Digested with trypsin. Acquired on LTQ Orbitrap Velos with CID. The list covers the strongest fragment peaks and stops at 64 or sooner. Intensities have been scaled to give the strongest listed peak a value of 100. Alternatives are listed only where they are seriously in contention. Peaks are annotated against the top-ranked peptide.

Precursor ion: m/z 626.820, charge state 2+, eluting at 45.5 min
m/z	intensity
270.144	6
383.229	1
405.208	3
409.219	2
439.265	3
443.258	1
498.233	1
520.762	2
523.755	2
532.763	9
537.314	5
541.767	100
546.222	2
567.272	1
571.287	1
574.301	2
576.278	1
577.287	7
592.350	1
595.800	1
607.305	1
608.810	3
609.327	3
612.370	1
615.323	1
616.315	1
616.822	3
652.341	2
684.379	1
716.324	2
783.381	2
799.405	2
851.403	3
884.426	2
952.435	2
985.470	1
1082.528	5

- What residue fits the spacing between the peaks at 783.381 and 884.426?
  Spacing 101.045 -> threonine (T), residue mass 101.048.

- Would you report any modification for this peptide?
  No, nothing to report.

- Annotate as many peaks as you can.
  409.219 is y3 +FSR, 537.314 is y4 +K, 652.341 is y5 +D, 783.381 is y6 +M, 884.426 is y7 +T, 985.470 is y8 +T, 1082.528 is y9 +P, 541.767 is y9++, 577.287 is y10++ +A, 716.324 is b7, 532.763 is y9-H2O++, 270.144 is int. APT, 546.222 is int. PTTMD

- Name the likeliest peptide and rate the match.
  VAPTTMDKFSR (confidence 0.99)

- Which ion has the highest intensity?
  Identity of m/z 541.767: y9++ - the last 9 residues (PTTMDKFSR), charge 2+.

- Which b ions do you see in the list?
  b7.

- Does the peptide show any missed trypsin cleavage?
  After K8; 1 in total.